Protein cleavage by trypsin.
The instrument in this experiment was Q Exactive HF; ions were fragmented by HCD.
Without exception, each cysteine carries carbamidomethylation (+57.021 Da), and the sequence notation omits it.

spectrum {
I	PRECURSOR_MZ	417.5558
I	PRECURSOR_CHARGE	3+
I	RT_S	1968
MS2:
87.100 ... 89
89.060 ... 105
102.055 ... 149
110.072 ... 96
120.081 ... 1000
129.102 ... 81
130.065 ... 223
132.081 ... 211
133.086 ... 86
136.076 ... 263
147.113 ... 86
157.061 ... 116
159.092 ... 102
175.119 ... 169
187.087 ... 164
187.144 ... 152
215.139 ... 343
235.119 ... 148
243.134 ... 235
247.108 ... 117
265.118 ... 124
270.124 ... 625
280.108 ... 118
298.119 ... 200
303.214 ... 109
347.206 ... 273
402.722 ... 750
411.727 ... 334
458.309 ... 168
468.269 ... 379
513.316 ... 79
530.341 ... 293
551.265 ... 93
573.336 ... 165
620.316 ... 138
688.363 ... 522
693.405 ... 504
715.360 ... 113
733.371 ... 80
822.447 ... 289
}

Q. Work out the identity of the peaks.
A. y1 147.11, y2 303.21, y4 530.34, y5 693.41, y5 2+ 347.21, y6 822.45, y6 2+ 411.73, y7 2+ 468.27, y1-H2O 129.10, y4-NH3 513.32, y6-H2O 2+ 402.72, b2-H2O 298.12, a1 102.06, int. IE-CO 215.14, int. IE 243.13, immonium Y 136.08, immonium W 159.09

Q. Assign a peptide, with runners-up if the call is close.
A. EWIEYNIRK
Posterior probability: 0.99
Other possibilities: none

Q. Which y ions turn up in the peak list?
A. y1, y2, y4, y5, y6 and y7.

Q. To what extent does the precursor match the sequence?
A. From the calculated m/z, 417.5558, an error of 0.0 ppm follows.